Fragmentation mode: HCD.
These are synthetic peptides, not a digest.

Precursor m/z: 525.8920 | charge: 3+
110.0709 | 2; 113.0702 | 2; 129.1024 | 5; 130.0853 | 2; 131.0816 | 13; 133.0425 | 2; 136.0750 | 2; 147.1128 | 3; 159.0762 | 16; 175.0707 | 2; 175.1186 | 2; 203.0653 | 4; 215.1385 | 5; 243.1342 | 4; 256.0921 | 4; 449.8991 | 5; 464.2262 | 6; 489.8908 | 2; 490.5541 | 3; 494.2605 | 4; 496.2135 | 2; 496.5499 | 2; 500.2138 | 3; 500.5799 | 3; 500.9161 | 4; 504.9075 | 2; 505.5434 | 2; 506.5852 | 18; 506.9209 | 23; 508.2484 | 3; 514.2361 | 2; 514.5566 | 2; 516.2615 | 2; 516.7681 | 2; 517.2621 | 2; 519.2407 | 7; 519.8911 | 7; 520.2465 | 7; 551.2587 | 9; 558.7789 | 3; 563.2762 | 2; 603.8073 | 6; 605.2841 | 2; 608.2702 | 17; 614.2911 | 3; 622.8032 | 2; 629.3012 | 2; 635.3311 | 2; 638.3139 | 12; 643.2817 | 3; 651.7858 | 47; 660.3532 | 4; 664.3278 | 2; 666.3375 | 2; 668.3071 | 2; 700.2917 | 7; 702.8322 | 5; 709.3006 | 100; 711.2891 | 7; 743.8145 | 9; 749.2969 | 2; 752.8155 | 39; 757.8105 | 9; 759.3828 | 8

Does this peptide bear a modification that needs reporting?
Yes. Mods: carbamidomethylation on C9.

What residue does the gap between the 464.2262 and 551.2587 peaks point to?
Gap of 87.0325 observed, consistent with residue mass 87.0320 for serine (S).

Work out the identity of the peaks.
y1 (175.1186), y4 (464.2262), y5 (551.2587), y6 (711.2891), y10++ (608.2702), y11++ (651.7858), y12++ (709.3006), y13++ (752.8155), b2 (159.0762), y12-H2O++ (700.2917), y13-H2O++ (743.8145), b3-H2O (256.0921), a2 (131.0816), prec-H2O+++ (519.8911), int(SD-CO) (175.0707), int(SD) (203.0653), imm(C(cam)) (133.0425), imm(Y) (136.0750)

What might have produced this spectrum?
* ASDSGRYQC[Carbamidomethyl]SGTMR (prob. 99%)

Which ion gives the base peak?
The peak at m/z 709.3006 is y12++: the last 12 residues (DSGRYQCSGTMR), charge 2+.

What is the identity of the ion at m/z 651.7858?
The ion y11++ gives the peak at m/z 651.7858; it corresponds to the last 11 residues (SGRYQCSGTMR), charge 2+.

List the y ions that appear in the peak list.
y1, y4, y5, y6, y10, y11, y12 and y13.

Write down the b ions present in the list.
b2.